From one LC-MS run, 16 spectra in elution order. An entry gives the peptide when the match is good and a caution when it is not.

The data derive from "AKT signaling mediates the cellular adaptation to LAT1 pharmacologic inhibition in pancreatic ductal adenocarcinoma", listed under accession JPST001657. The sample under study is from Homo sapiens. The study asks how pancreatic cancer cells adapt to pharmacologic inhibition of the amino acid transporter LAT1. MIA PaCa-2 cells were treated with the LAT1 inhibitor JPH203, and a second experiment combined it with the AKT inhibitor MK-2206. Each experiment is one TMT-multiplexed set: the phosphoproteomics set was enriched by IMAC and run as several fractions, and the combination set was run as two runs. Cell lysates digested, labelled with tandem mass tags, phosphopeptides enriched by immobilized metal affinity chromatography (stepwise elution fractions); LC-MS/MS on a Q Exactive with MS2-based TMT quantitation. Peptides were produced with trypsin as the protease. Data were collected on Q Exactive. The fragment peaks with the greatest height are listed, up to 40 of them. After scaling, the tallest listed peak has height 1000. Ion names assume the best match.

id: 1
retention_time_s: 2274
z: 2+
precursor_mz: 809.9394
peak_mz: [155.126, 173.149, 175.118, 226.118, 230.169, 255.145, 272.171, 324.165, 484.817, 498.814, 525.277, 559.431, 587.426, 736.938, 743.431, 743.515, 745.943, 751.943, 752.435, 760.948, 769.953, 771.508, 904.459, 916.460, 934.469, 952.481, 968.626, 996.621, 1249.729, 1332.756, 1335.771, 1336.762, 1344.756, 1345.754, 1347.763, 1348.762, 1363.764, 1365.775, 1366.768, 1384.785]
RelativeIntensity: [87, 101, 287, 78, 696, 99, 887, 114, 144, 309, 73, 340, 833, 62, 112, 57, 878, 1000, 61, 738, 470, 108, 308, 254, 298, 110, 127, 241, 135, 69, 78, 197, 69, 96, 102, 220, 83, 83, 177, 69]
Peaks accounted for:
175.118  y_1
272.171  y_2
587.426  b_1
771.508  b_3
996.621  b_5
498.814  b_5^2
255.145  y_2-NH3
525.277  y_5-H3PO4
934.469  y_9-H3PO4
1249.729  b_8-H3PO4
559.431  a_1
743.515  a_3
968.626  a_5
760.948  p-H3PO4^2
226.118  internal PQ
230.169  intact tag
First choice: (tmt)-K(tmt)PSPQPSS(ph)PR [95%]
Bond coverage: 5 of 9
Source protein: Cyclin-K (CCNK, O75909)
Organism: Homo sapiens

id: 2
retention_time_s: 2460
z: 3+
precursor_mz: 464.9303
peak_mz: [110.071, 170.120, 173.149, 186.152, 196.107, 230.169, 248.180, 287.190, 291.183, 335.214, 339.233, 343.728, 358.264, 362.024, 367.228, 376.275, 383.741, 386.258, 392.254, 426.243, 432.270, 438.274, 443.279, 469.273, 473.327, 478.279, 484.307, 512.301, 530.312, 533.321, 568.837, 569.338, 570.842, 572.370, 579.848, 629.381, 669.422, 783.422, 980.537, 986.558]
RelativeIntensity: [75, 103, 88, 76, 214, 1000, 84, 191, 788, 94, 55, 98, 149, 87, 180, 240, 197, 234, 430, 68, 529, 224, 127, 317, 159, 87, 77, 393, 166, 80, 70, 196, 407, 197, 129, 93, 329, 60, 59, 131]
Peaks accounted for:
376.275  y_1
343.728  y_4^2
392.254  y_5^2
287.190  b_1
386.258  b_2
443.279  b_3
572.370  y_3-NH3
669.422  y_4-NH3
335.214  y_4-NH3^2
383.741  y_5-NH3^2
512.301  b_4-H3PO4
358.264  a_2
432.270  p-H3PO4^3
230.169  intact tag
First choice: (tmt)-GVGS(ph)PPGRK(tmt) [99%]
Bond coverage: 6 of 8
Source protein: Histone-lysine N-methyltransferase NSD2 (NSD2, O96028)
Organism: Homo sapiens

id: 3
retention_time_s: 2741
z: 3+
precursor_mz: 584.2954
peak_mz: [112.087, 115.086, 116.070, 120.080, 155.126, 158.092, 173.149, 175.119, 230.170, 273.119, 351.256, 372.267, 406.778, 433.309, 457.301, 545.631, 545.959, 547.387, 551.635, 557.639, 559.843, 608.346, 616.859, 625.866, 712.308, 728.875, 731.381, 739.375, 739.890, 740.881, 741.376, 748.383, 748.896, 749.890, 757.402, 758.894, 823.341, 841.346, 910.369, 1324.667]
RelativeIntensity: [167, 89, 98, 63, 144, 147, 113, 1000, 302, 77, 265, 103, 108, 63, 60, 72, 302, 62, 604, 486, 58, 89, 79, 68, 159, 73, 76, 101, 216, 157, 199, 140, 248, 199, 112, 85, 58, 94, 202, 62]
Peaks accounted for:
175.119  y_1
712.308  y_6
841.346  y_7
372.267  b_2^2
158.092  y_1-NH3
273.119  y_2-NH3
823.341  y_7-H2O
910.369  y_8-H3PO4
406.778  b_3-H3PO4^2
616.859  b_7-H3PO4^2
739.890  b_9-H3PO4^2
551.635  p-H3PO4^3
112.087  immonium R-NH3
120.080  immonium F
230.170  intact tag
First choice: (tmt)-K(tmt)RS(ph)EGFSMDR [99%]
Bond coverage: 4 of 9
Source protein: Hepatoma-derived growth factor-related protein 2 (HDGFL2, Q7Z4V5)
Organism: Homo sapiens

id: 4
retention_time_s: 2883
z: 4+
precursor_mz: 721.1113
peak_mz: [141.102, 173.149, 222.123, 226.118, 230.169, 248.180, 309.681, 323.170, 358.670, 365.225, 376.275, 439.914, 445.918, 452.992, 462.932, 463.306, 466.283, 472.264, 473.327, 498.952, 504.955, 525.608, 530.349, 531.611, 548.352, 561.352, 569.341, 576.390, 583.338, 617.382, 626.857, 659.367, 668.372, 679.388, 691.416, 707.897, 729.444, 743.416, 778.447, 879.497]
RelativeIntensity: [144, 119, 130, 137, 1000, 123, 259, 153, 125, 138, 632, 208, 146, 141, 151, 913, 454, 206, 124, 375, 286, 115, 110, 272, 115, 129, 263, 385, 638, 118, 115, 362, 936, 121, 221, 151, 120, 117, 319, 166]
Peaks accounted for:
376.275  y_1
463.306  y_2
576.390  y_3
691.416  y_4
778.447  y_5
879.497  y_6
466.283  b_4^2
583.338  b_6^2
626.857  b_7^2
668.372  b_8-H3PO4^2
226.118  internal PQ
323.170  internal PPQ
230.169  intact tag
First choice: (tmt)-QSEK(tmt)PHST(ph)PPQSC(cam)TSDLSK(tmt) [90%]
Bond coverage: 9 of 18
Source protein: Msx2-interacting protein (SPEN, Q96T58)
Organism: Homo sapiens

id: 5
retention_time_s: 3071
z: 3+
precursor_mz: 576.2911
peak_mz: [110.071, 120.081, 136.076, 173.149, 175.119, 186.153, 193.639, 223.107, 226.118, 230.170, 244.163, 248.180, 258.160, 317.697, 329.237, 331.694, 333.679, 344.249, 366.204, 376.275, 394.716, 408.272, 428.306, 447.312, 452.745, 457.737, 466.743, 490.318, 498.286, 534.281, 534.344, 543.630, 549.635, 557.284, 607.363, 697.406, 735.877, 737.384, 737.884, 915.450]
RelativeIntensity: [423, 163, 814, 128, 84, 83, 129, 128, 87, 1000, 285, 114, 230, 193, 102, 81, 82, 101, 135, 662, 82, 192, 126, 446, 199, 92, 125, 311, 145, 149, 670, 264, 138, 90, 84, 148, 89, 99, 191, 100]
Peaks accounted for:
376.275  y_1
447.312  y_2
534.344  y_3
697.406  y_4
193.639  b_1^2
258.160  b_2^2
331.694  b_3^2
498.286  b_2-NH3
366.204  b_4-H3PO4^2
394.716  b_5-H3PO4^2
466.743  b_7-H3PO4^2
543.630  p-H3PO4^3
120.081  immonium F
136.076  immonium Y
230.170  intact tag
First choice: (tmt)-REFS(ph)GGSYSAK(tmt) [98%]
Bond coverage: 7 of 10
Source protein: Serine/threonine-protein kinase MRCK alpha (CDC42BPA, Q5VT25)
Organism: Homo sapiens

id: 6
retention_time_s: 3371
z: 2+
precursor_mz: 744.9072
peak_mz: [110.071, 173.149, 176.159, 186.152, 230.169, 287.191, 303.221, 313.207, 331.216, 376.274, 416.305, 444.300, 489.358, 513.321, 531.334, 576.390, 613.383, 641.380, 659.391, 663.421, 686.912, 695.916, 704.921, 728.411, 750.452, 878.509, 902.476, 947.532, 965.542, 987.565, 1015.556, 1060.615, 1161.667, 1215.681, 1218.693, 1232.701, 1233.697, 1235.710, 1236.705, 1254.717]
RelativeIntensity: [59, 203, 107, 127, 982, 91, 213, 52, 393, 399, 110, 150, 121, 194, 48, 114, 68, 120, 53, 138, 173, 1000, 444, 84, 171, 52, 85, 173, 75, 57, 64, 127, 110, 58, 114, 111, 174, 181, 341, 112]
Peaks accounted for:
376.274  y_1
489.358  y_2
576.390  y_3
663.421  y_4
750.452  y_5
878.509  y_6
331.216  b_1
444.300  b_2
947.532  y_7-H3PO4
1060.615  y_8-H3PO4
513.321  b_3-H3PO4
641.380  b_4-H3PO4
728.411  b_5-H3PO4
902.476  b_7-H3PO4
1015.556  b_8-H3PO4
303.221  a_1
416.305  a_2
695.916  p-H3PO4^2
230.169  intact tag
First choice: (tmt)-TIS(ph)QSSSLK(tmt) [80%]; (tmt)-TISQS(ph)SSLK(tmt) [20%]
Source protein: AF4/FMR2 family member 4 (AFF4, Q9UHB7)
Organism: Homo sapiens

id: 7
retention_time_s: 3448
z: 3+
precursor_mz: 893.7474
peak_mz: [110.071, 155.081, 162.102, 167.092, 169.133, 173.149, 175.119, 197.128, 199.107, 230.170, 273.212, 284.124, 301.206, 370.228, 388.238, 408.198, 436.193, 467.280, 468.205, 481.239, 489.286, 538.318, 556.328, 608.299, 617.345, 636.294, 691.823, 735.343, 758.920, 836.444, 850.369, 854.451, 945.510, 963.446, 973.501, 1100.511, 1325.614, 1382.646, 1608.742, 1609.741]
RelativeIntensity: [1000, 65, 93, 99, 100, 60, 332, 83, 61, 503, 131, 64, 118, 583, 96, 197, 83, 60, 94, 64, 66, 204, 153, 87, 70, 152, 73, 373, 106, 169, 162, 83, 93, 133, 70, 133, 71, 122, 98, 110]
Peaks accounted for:
175.119  y_1
735.343  y_6
850.369  y_7
963.446  y_8
1100.511  y_9
1325.614  y_12
1382.646  y_13
691.823  y_13^2
1608.742  y_15
301.206  b_1
468.205  b_2
636.294  b_4
370.228  b_2-H3PO4
467.280  b_3-H3PO4
538.318  b_4-H3PO4
836.444  b_8-H3PO4
973.501  b_9-H3PO4
273.212  a_1
608.299  a_4
155.081  internal PG
284.124  internal PEG
436.193  internal PGSGH
110.071  immonium H
230.170  intact tag
1609.741  y_15 M+1
First choice: (tmt)-AS(ph)PAPGSGHPEGPGAHLDMNSLDR [99%]
Bond coverage: 11 of 23
Source protein: Mitochondrial import receptor subunit TOM70 (TOMM70, O94826)
Organism: Homo sapiens

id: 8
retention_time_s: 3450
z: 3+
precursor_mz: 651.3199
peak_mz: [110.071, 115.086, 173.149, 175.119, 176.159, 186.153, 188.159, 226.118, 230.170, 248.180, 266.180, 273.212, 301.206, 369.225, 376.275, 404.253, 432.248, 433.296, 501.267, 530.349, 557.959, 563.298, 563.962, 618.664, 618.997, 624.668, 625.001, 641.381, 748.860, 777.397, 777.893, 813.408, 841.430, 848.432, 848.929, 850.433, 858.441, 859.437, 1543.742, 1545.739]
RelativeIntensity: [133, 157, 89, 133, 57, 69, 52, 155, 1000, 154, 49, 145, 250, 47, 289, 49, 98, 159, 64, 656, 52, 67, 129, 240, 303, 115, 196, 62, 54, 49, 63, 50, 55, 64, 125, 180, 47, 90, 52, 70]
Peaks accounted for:
376.275  y_1
530.349  y_3
618.664  p-H3PO4^3
230.170  intact tag
618.997  p-H3PO4^3 M+1
First choice: (tmt)-GPIM(ox)ALYS(ph)S(ph)PGPK(tmt) [20%]; (tmt)-GPIM(ox)ALY(ph)SS(ph)PGPK(tmt) [15%]

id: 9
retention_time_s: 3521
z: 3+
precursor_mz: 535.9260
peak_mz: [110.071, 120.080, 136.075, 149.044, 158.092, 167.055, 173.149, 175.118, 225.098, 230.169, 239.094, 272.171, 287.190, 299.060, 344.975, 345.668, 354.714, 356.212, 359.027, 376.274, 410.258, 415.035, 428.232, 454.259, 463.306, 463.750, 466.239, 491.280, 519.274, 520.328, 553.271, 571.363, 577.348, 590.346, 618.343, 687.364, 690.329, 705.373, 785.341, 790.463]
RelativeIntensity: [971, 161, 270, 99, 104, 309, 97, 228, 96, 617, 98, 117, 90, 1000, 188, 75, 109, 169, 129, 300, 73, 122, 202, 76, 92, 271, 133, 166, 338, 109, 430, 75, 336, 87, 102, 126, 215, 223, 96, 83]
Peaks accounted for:
175.118  y_1
466.239  y_4
553.271  y_5
690.329  y_6
345.668  y_6^2
287.190  b_1
158.092  y_1-NH3
356.212  b_2-H3PO4
519.274  b_3-H3PO4
618.343  b_4-H3PO4
705.373  b_5-H3PO4
785.341  b_5-H2O
225.098  internal HS
110.071  immonium H
120.080  immonium F
136.075  immonium Y
230.169  intact tag
First choice: (tmt)-GS(ph)YVSIHSSGFR [99%]
Bond coverage: 5 of 11

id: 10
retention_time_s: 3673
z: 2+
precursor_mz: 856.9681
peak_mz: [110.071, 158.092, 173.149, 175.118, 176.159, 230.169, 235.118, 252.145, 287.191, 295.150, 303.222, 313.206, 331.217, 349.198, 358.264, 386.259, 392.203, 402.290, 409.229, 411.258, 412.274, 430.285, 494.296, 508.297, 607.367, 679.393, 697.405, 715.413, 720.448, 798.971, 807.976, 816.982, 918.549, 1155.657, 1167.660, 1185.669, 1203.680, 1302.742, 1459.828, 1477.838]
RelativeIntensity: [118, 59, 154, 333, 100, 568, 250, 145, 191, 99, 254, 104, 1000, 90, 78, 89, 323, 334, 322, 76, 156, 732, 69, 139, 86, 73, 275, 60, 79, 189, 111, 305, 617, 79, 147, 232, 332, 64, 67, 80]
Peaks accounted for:
175.118  y_1
409.229  y_3
508.297  y_4
607.367  y_5
720.448  y_6
918.549  y_8
331.217  b_1
430.285  b_2
158.092  y_1-NH3
295.150  y_2-NH3
392.203  y_3-NH3
1185.669  y_11-H3PO4
412.274  b_2-H2O
697.405  b_5-H3PO4
303.222  a_1
402.290  a_2
807.976  p-H3PO4^2
235.118  internal PH
411.258  internal PTLV
110.071  immonium H
230.169  intact tag
First choice: (tmt)-TVPST(ph)PTLVVPHR [80%]; (tmt)-TVPS(ph)TPTLVVPHR [15%]
Source protein: Nucleoprotein TPR (TPR, P12270)
Organism: Homo sapiens

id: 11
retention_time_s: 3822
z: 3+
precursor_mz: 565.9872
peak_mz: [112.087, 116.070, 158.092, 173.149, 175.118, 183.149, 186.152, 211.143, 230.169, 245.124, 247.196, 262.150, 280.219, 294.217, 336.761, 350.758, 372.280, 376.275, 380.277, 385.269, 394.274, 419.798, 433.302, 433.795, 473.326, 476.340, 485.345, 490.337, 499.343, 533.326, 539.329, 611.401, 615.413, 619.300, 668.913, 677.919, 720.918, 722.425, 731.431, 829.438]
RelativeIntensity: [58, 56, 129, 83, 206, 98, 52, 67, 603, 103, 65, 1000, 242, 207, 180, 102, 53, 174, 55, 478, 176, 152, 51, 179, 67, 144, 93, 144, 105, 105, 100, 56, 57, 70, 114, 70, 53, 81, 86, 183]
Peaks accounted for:
175.118  y_1
262.150  y_2
619.300  y_5
829.438  y_7
294.217  b_1^2
350.758  b_2^2
539.329  b_5^2
158.092  y_1-NH3
245.124  y_2-NH3
385.269  b_3-H3PO4^2
433.795  b_4-H3PO4^2
490.337  b_5-H3PO4^2
611.401  b_7-H3PO4^2
668.913  b_8-H3PO4^2
533.326  p-H3PO4^3
183.149  internal PI-CO
211.143  internal PI
112.087  immonium R-NH3
230.169  intact tag
First choice: (tmt)-K(tmt)LS(ph)PIIEDSR [99%]
Bond coverage: 6 of 9
Source protein: Mitotic checkpoint serine/threonine-protein kinase BUB1 beta (BUB1B, O60566)
Organism: Homo sapiens

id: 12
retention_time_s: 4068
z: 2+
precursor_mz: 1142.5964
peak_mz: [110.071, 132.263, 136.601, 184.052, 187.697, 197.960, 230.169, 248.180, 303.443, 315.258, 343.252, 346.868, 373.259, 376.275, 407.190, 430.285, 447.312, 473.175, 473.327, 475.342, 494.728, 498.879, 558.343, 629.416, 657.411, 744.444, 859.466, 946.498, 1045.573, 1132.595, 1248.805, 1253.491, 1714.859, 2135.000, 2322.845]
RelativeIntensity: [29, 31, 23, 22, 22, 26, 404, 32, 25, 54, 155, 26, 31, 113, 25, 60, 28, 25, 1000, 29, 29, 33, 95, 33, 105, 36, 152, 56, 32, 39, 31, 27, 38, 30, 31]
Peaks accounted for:
376.275  y_1
473.327  y_2
343.252  b_1
430.285  b_2
558.343  b_3
657.411  b_4
744.444  b_5
859.466  b_6
946.498  b_7
1045.573  b_8
1132.595  b_9
315.258  a_1
629.416  a_4
230.169  intact tag
First choice: (tmt)-LSQVSDSVSGQT(ph)VVDPK(tmt) [90%]; (tmt)-LSQVSDSVS(ph)GQTVVDPK(tmt) [10%]
Bond coverage: 11 of 16
Source protein: Pre-mRNA-processing factor 6 (PRPF6, O94906)
Organism: Homo sapiens

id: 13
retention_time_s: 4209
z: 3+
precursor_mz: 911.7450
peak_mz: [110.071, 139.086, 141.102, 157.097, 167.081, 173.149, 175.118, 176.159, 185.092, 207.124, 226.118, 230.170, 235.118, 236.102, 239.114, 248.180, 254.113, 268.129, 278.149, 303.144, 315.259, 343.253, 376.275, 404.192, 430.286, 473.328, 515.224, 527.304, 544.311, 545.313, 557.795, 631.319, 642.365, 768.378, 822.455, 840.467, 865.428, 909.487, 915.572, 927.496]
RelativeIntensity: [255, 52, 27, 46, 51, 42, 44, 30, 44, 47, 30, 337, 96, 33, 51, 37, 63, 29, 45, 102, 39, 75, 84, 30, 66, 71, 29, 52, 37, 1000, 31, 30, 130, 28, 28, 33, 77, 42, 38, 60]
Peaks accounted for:
303.144  y_2
404.192  y_3
631.319  y_5
768.378  y_6
865.428  y_7
343.253  b_1
430.286  b_2
545.313  b_3
642.365  b_4
840.467  b_6
927.496  b_7
515.224  y_4-NH3
527.304  b_3-H2O
822.455  b_6-H2O
909.487  b_7-H2O
315.259  a_1
157.097  internal SP-CO
167.081  internal SP-H2O
185.092  internal SP
207.124  internal PH-CO
235.118  internal PH
239.114  internal TH
110.071  immonium H
230.170  intact tag
First choice: (tmt)-LSDPPTSPSS(ph)PSQM(ox)MPHVQTHF [50%]; (tmt)-LSDPPTSPSSPS(ph)QM(ox)MPHVQTHF [15%]; (tmt)-LSDPPTSPS(ph)SPSQM(ox)MPHVQTHF [15%]; (tmt)-LSDPPTSPS(ph)SPSQMM(ox)PHVQTHF [10%]
Source protein: Myotubularin (MTM1, Q13496)
Organism: Homo sapiens

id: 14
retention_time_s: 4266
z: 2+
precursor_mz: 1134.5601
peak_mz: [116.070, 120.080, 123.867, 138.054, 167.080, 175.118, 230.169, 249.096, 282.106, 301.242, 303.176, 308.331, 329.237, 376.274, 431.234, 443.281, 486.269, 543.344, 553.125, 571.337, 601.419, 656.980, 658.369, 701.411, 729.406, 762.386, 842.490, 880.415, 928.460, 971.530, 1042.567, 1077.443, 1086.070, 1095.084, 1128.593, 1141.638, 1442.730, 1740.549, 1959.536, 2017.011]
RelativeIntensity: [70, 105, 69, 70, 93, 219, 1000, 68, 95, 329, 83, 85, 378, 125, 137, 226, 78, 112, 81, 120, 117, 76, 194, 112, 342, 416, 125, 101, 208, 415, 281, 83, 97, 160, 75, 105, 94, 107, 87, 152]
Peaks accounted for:
175.118  y_1
303.176  y_2
431.234  y_3
762.386  y_6
329.237  b_1
443.281  b_2
571.337  b_3
658.369  b_4
729.406  b_5
842.490  b_6
971.530  b_7
1042.567  b_8
1141.638  b_9
928.460  y_8-H3PO4
301.242  a_1
543.344  a_3
701.411  a_5
120.080  immonium F
230.169  intact tag
First choice: (tmt)-VNQSALEAVTPS(ph)PSFQQR [95%]
Bond coverage: 13 of 17
Source protein: DCC-interacting protein 13-alpha (APPL1, Q9UKG1)
Organism: Homo sapiens

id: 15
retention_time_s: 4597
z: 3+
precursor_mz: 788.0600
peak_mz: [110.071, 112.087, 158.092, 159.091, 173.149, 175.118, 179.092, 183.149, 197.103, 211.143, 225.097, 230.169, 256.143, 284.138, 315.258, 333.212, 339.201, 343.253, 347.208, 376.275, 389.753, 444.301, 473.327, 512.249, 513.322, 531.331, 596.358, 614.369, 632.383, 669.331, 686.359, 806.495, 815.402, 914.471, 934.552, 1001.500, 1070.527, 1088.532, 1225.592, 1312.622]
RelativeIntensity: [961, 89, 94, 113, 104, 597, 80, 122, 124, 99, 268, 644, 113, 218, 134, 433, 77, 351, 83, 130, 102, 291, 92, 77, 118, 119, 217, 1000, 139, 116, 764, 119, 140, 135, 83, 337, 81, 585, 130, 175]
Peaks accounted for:
175.118  y_1
686.359  y_5
815.402  y_6
914.471  y_7
1001.500  y_8
1088.532  y_9
1225.592  y_10
1312.622  y_11
343.253  b_1
444.301  b_2
531.331  b_3
158.092  y_1-NH3
669.331  y_5-NH3
1070.527  y_9-H2O
513.322  b_3-H2O
614.369  b_4-H3PO4
315.258  a_1
183.149  internal PL-CO
197.103  internal SH-CO
211.143  internal PL
225.097  internal SH
256.143  internal PW-CO
284.138  internal PW
339.201  internal PLQ
512.249  internal VEPW
110.071  immonium H
112.087  immonium R-NH3
159.091  immonium W
230.169  intact tag
First choice: (tmt)-LTST(ph)PLQSHSSVEPWLDR [85%]; (tmt)-LTSTPLQS(ph)HSSVEPWLDR [10%]
Bond coverage: 11 of 17
Source protein: Disco-interacting protein 2 homolog A (DIP2A, Q14689)
Organism: Homo sapiens

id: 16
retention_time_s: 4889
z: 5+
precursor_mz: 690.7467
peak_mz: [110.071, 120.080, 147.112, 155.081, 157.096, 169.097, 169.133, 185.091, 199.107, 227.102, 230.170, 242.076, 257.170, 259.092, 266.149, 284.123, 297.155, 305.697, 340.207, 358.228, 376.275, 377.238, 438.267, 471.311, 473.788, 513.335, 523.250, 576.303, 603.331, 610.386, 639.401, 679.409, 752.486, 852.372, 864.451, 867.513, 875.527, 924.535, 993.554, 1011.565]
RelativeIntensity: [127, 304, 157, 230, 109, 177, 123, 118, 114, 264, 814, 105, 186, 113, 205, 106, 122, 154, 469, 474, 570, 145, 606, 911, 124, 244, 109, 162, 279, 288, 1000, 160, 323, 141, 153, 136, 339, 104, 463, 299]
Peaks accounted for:
376.275  y_1
513.335  y_2
257.170  y_2^2
610.386  y_3
305.697  y_3^2
358.228  b_1
471.311  b_2
639.401  b_4
752.486  b_5
867.513  b_6
924.535  b_7
1011.565  b_8
679.409  y_4-H3PO4
340.207  y_4-H3PO4^2
875.527  y_6-H3PO4
438.267  y_6-H3PO4^2
473.788  y_7-H3PO4^2
993.554  b_8-H2O
155.081  internal GP
157.096  internal SP-CO
169.097  internal PA
185.091  internal SP
199.107  internal PE-CO
227.102  internal PE
259.092  internal EE
266.149  internal PPA
284.123  internal GPE
297.155  internal PAQ
523.250  internal PPAQE
110.071  immonium H
230.170  intact tag
First choice: (tmt)-QLPALDGSLMGPESPPAQEEEAPVS(ph)PHK(tmt) [90%]
Bond coverage: 10 of 27
Source protein: Protein KRI1 homolog (KRI1, Q8N9T8)
Organism: Homo sapiens